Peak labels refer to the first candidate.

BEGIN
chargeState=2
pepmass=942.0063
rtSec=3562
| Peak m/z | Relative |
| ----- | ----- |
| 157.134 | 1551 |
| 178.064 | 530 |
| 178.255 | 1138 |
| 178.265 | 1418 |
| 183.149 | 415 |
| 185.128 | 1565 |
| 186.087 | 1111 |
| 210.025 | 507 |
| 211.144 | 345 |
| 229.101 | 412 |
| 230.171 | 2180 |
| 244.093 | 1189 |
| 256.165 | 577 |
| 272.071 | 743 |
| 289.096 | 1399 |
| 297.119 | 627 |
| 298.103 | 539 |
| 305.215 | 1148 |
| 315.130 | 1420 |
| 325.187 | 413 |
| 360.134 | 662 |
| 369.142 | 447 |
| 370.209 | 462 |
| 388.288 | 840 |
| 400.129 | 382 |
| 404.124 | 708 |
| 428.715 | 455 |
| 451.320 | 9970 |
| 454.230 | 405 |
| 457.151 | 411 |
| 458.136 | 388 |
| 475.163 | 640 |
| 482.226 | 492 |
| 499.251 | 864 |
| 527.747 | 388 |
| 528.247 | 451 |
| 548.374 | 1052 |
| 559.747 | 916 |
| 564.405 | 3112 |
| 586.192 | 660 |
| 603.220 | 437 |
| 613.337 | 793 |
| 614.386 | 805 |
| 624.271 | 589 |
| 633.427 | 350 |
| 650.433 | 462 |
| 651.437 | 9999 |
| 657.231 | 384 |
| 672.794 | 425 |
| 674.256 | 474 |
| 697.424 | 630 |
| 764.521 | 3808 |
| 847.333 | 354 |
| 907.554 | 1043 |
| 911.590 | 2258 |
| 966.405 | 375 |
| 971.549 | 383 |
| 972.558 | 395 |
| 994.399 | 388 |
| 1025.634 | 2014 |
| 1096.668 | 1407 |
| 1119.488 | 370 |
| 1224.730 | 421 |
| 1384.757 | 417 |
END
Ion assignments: y1 = 451.320, y2 = 564.405, y3 = 651.437, y4 = 764.521, y5 = 911.590, y6 = 1025.634, y7 = 1096.668, y8 = 1224.730, y9 = 1384.757, b2 = 185.128, b3 = 256.165, b4 = 370.209, b5 = 499.251, b10 = 1119.488, y3-H2O = 633.427, b5-NH3 = 482.226, a2 = 157.134, int(AN) = 186.087, int(NE) = 244.093, int(C(+57.02)Q) = 289.096, int(ANE-H2O) = 297.119, int(ANE) = 315.130, int(C(+57.02)QA) = 360.134, int(NEC(+57.02)) = 404.124, int(ANEC(+57.02)) = 475.163, whole tag = 305.215
First choice: AIANEC(+57.02)QANFISIK(+304.21)
Probability correct: 99%
Modifications: carbamidomethylation on C6 and a TMTpro tag on K14; Error: +2.0 ppm; Backbone bonds with an ion: 12 of 13; Protein: Transitional endoplasmic reticulum ATPase (Vcp, Q01853); Protein's organism: Mus musculus

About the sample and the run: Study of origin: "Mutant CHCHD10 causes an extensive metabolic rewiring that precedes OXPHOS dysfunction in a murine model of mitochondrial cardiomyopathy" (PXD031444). Sample source (organism): Mus musculus. Digested with trypsin. These are HCD spectra acquired on Orbitrap Fusion Lumos.